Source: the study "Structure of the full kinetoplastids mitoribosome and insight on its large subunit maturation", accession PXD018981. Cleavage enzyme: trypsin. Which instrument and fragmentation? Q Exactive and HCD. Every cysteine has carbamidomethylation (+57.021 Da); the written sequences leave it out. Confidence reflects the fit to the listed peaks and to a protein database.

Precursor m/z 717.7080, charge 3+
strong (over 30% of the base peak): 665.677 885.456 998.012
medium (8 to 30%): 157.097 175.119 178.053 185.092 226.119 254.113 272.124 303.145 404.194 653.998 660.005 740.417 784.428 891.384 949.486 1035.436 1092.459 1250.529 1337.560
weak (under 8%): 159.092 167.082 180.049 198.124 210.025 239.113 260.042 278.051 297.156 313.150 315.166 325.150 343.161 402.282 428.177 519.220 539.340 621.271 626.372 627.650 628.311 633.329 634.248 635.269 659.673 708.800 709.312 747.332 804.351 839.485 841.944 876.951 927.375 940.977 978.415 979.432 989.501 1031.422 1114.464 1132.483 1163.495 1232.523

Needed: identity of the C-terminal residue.
It is arginine (R).

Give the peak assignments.
157.097 b2, 159.092 imm(W), 175.119 y1, 313.150 PQS internal, 402.282 y3, 428.177 PQSD internal, 539.340 y4, 626.372 y5, 633.329 y16+++, 665.677 y17+++, 740.417 y6, 784.428 y13++, 839.485 y7, 841.944 y14++, 876.951 y15-NH3++, 885.456 y15++, 940.977 y16-NH3++, 949.486 y16++, 989.501 y17-NH3++, 998.012 y17++

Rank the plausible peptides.
GVPQSDGERLSWVNSHVKR, probability 99%